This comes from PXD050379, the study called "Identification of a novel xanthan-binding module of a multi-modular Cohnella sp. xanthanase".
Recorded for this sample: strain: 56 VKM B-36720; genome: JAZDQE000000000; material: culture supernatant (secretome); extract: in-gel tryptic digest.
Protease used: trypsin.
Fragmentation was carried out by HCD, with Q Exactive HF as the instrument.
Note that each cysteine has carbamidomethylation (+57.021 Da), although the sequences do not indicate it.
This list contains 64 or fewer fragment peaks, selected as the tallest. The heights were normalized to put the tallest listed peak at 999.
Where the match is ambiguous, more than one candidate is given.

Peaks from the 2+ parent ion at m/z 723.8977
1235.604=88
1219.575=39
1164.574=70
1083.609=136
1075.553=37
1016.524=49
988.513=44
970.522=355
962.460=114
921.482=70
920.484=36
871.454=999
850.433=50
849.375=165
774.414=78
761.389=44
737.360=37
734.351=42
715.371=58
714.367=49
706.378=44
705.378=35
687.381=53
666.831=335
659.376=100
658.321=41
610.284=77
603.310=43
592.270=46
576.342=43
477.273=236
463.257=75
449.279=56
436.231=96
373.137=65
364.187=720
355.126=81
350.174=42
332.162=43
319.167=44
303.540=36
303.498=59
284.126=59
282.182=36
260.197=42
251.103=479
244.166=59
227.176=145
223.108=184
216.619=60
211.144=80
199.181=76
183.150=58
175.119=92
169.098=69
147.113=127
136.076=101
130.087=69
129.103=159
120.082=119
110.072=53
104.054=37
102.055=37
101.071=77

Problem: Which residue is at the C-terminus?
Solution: Lysine, i.e. K.

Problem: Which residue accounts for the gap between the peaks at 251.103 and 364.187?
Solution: The distance between the peaks is 113.084, which fits the residue mass of leucine or isoleucine (L/I), 113.084.

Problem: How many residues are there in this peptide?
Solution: Peptide length = 14 residues.

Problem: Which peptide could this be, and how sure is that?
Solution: SYLIVPDGGVTTPK (prob. 0.99)

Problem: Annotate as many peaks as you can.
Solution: 129.10 y1-18, 130.09 y1-17, 136.08 imm Y, 147.11 y1, 199.18 internal LI-28, 223.11 a2, 227.18 internal LI, 244.17 y2, 251.10 b2, 364.19 b3, 436.23 y9^2, 449.28 a4, 477.27 b4, 576.34 b5, 659.38 y7, 871.45 y9, 970.52 y10, 1083.61 y11

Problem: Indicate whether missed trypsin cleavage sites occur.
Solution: Missed sites: 0.